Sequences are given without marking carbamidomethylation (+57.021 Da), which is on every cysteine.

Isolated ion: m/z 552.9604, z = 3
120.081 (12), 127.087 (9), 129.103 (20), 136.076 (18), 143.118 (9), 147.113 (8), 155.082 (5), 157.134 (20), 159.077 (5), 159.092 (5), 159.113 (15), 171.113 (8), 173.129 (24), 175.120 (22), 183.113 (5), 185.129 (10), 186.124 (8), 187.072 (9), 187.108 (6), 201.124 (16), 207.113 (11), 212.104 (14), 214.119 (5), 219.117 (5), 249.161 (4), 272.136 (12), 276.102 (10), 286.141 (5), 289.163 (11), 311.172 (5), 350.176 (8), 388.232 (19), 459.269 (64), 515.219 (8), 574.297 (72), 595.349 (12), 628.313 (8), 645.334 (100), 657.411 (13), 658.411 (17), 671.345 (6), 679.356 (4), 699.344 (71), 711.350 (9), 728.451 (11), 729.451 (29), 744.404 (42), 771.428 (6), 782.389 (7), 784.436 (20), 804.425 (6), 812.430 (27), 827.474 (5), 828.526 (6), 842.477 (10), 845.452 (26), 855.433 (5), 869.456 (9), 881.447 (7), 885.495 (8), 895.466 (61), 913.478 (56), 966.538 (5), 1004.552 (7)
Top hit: ALDRQDITVADAVNR (almost certain)
Modified residues: none
Formula: C68H117N23O25
Theoretical neutral mass: 1655.8591 Da
Matched intensity: 69%
Cleavages seen: 10 of 14
Residues the ladder does not order: A1-L2, D3-D6
Fragment matches:
internal VA-28 143.118
a2 157.134
internal AD-28 159.077
internal VA 171.113
internal TV-28 173.129
y1 175.120
internal TV-18 183.113
b2 185.129
internal VN-28 186.124
internal AD 187.072
internal TV 201.124
internal VN 214.119
y2-17 272.136
internal VAD 286.141
y2 289.163
b6^2+ 350.176
y3 388.232
y4 459.269
y5 574.297
y6-17 628.313
y6 645.334
a6 671.345
b6 699.344
y7 744.404
a7 784.436
b7 812.430
y8 845.452
b8-18 895.466
b8 913.478

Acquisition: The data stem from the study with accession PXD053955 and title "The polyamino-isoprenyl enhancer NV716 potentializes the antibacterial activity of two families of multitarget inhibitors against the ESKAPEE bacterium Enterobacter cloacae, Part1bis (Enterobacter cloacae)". Sample organism: Enterobacter cloacae. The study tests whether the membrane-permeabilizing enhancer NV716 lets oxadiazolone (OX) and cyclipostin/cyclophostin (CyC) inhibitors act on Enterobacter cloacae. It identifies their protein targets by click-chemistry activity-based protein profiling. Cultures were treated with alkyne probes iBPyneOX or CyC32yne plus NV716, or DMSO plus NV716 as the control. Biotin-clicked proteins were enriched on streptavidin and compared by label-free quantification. The sample: strain: ATCC 23355; material: cell lysate; extract: streptavidin enrichment of click-labelled proteins. Enzymatic digestion was performed using trypsin. Instrument used: Q Exactive Plus. Processing: isotope clusters collapsed and converted to charge 1; other peaks left as measured.